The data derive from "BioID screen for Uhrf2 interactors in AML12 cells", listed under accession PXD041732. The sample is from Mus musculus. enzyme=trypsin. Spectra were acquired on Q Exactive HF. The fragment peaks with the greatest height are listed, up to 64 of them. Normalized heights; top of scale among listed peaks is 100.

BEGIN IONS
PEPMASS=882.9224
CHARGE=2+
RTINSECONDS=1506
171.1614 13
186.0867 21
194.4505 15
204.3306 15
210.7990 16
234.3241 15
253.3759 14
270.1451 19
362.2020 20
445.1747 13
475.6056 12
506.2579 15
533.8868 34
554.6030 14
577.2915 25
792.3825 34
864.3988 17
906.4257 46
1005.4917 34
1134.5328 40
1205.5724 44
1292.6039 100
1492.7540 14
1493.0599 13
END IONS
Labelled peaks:
y3 +SQK	362.20
y5 +GS	506.26
y6 +A	577.29
y8 +SQ	792.38
y9 +N	906.43
y10 +V	1005.49
y11 +E	1134.53
y12 +A	1205.57
y13 +S	1292.60
b2 +GQ	186.09
Proposed peptide: GQSTVSAEVNSQAGSSQK, very high
Molecular formula: C69H117N23O31
Precursor mass error: +0.9 ppm
Cleavages seen: 10 of 17
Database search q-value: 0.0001
Species: Mus musculus
Measured neutral mass: 1763.830 Da
Stretches of unproven order: G1-Q2, S3-V5, S11-Q12, G14-S15, S16-K18